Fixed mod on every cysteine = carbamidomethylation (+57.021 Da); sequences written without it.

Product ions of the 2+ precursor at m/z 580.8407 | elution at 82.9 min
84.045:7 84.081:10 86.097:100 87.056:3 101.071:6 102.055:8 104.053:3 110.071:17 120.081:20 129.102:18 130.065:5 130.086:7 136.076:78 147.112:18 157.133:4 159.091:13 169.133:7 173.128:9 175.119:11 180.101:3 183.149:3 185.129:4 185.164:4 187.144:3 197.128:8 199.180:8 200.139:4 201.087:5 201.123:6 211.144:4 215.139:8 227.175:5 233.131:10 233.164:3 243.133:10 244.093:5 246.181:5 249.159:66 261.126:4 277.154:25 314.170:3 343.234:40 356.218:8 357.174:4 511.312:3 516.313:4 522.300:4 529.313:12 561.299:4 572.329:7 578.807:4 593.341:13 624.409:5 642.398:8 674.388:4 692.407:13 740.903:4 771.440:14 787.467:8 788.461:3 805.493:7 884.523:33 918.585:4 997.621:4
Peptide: YLLEIWPVK (prob. 99%)
Molecular formula: C59H89N11O13; Calculated monoisotopic mass: 1159.6641 Da; Precursor error: +2.3 ppm; Explained intensity: 70%; Cleavages seen: 7 of 8; Neutral mass: 1159.667 Da; Order taken from the database: Y1-L2
Assigned peaks:
84.05,imm. E-H2O
84.08,imm. K-NH3
86.10,imm. L/I
102.06,imm. E
129.10,y1-H2O+
130.09,y1-NH3+
136.08,imm. Y
147.11,y1+
159.09,imm. W
169.13,int(PV-CO)
197.13,int(PV)
199.18,int(LL-CO)
215.14,int(LE-CO)
227.18,int(LL)
243.13,int(LE)
246.18,y2+
249.16,a2+
277.15,b2+
343.23,y3+
356.22,int(LLE)
529.31,y4+
572.33,precursor-NH3++
642.40,y5+
771.44,y6+
884.52,y7+

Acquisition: The sample is from Nasonia vitripennis. The digest was prepared with trypsin. Acquisition was done on Q Exactive HF.